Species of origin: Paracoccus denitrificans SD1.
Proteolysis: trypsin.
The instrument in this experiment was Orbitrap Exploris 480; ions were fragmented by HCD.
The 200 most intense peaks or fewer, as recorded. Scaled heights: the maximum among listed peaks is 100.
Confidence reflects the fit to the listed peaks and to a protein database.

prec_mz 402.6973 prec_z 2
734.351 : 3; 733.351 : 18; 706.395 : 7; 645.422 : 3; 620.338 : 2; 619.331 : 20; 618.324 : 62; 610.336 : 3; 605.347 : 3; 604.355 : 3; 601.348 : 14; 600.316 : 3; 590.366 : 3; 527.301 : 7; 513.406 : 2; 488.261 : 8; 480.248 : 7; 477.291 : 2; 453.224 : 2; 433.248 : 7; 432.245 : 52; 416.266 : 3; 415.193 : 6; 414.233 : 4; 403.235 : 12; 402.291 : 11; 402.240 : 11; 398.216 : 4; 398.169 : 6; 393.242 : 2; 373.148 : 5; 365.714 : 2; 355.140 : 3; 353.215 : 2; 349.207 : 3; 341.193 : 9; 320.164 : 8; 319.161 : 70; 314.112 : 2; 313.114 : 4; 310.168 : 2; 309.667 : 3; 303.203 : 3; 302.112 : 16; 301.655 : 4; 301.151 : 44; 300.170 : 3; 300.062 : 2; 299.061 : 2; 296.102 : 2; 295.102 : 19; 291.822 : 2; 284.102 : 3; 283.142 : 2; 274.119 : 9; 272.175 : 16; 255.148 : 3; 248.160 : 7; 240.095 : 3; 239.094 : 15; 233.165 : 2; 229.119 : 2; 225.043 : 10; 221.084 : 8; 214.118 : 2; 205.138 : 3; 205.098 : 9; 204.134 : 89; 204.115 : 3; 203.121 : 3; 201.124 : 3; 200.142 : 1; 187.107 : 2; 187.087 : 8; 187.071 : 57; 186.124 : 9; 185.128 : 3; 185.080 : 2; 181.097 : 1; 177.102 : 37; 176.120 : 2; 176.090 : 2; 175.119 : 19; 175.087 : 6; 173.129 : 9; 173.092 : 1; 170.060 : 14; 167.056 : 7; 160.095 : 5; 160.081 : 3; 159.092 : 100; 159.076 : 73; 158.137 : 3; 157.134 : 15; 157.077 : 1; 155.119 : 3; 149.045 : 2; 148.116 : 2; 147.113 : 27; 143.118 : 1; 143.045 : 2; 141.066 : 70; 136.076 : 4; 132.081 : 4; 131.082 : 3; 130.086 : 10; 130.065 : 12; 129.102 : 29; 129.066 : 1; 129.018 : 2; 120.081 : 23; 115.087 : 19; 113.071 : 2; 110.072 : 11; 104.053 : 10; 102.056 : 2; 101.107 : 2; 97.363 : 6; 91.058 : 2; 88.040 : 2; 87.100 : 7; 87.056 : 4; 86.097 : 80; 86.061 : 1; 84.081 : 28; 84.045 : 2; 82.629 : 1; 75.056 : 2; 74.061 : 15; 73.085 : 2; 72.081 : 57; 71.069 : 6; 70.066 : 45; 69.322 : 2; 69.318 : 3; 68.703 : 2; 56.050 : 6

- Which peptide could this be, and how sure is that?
  ADWLDGK (0.99)

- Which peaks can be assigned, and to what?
  147.113: y1
204.134: y2
319.161: y3
432.245: y4
618.324: y5
309.667: y5²⁺
733.351: y6
187.071: b2
373.148: b3
129.102: y1-H2O
130.086: y1-NH3
186.124: y2-H2O
187.107: y2-NH3
301.151: y3-H2O
414.233: y4-H2O
600.316: y5-H2O
355.140: b3-H2O
159.076: a2
201.124: int LD-CO
229.119: int LD
272.175: int WL-CO
274.119: int DW-CO
300.170: int WL
302.112: int DW
84.081: imm K-NH3
86.097: imm L/I
88.040: imm D
101.107: imm K
159.092: imm W
87.100: imm L/I M+1
148.116: y1 M+1
160.081: a2 M+1
160.095: imm W M+1
205.138: y2 M+1
310.168: y5²⁺ M+1
320.164: y3 M+1
433.248: y4 M+1
619.331: y5 M+1
620.338: y5 M+2
734.351: y6 M+1

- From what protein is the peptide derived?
  2-oxoglutarate dehydrogenase E1 component (Pden_0555, A1AZH3), residues 567 to 573.

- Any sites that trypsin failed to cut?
  None present.